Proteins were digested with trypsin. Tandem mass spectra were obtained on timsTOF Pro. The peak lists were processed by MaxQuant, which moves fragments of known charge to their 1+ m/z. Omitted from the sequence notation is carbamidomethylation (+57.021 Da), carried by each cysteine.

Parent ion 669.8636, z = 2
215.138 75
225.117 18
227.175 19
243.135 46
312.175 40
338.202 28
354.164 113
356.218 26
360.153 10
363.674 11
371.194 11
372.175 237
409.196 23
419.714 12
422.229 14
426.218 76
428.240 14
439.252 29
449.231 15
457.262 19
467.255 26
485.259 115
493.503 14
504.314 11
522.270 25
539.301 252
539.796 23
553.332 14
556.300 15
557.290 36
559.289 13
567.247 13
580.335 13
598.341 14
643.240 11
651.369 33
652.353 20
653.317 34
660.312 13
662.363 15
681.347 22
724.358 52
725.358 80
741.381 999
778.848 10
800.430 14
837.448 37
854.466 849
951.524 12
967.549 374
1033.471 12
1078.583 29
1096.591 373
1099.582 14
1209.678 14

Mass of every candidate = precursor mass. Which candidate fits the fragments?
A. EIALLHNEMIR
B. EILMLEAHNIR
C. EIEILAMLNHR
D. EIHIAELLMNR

C - EIEILAMLNHR.

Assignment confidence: high
Identified fragments: 215.14: a2, 227.18: internal IL, 243.14: b2, 312.18: y2, 354.16: b3-18, 356.22: internal IEI, 371.19: y6^2+, 372.18: b3, 409.20: y3-17, 426.22: y3, 457.26: a4, 467.26: b4-18, 485.26: b4, 522.27: y4-17, 539.30: y4, 539.80: y9-18^2+, 580.34: b5-18, 598.34: b5, 651.37: b6-18, 653.32: y5-17, 724.36: y6-17, 741.38: y6, 800.43: b7, 837.45: y7-17, 854.47: y7, 967.55: y8, 1078.58: y9-18, 1096.59: y9, 1209.68: y10